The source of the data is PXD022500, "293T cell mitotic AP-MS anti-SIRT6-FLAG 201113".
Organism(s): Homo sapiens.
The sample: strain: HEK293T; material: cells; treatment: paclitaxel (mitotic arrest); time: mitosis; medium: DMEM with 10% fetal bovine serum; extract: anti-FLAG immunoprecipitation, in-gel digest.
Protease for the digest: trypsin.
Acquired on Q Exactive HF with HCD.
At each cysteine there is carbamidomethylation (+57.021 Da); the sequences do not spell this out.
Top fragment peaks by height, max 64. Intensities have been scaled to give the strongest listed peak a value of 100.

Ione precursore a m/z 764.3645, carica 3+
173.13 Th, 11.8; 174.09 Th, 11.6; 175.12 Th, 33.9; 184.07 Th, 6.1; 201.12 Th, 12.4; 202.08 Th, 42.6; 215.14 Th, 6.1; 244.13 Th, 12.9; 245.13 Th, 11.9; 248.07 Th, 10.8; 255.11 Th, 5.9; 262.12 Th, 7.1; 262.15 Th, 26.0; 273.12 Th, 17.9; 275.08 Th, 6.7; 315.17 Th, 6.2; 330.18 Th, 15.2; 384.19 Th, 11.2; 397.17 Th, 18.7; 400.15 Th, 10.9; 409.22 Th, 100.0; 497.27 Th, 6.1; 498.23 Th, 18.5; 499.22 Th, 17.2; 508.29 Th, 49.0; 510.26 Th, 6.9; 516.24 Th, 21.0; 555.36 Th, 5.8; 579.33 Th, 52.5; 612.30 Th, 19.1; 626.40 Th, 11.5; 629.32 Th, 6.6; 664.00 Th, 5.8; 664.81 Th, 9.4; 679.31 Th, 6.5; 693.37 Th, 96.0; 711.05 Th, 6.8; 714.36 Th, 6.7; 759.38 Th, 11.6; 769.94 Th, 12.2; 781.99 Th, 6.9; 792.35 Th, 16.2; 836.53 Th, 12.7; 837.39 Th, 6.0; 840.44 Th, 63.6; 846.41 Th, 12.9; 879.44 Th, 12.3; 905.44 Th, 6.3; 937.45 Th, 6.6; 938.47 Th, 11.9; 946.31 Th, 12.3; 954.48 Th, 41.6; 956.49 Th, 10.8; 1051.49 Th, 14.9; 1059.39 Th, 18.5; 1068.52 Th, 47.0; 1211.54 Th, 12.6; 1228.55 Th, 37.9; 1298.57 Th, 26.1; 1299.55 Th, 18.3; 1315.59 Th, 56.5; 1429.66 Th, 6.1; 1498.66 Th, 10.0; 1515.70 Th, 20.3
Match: NSASGVLFSLSCNNFNAVFSR
Certainty: 90%
Modified residues: only the fixed ones; Elemental formula: C99H151N29O32S; Mass error: -3.7 ppm; Matched intensity: 77%; From protein: Neurofibromin (NF1, P21359); Residues: 136-156; Taxon: Homo sapiens; Precursor neutral mass: 2290.072 Da
Fragment assignments: {"y(1)": 175.12, "y(2)": 262.15, "y(3)": 409.22, "y(4)": 508.29, "y(5)": 579.33, "y(6)": 693.37, "y(7)": 840.44, "y(8)": 954.48, "y(9)": 1068.52, "y(10)": 1228.55, "y(11)": 1315.59, "y(13)": 1515.70, "b(2)": 202.08, "b(3)": 273.12, "b(6)": 516.24, "b(7)": 629.32, "y(8)-NH3": 937.45, "y(9)-NH3": 1051.49, "y(10)-NH3": 1211.54, "y(11)-NH3": 1298.57, "y(13)-NH3": 1498.66, "b(2)-H2O": 184.07, "b(3)-H2O": 255.11, "b(5)-NH3": 400.15, "b(6)-H2O": 498.23, "b(6)-NH3": 499.22, "b(7)-NH3": 612.30, "b(9)-NH3": 846.41, "a(2)": 174.09, "a(3)": 245.13, "int SL-CO": 173.13, "int SL": 201.12, "int SGV": 244.13, "int SC": 248.07, "int CN": 275.08, "int ASGV": 315.17}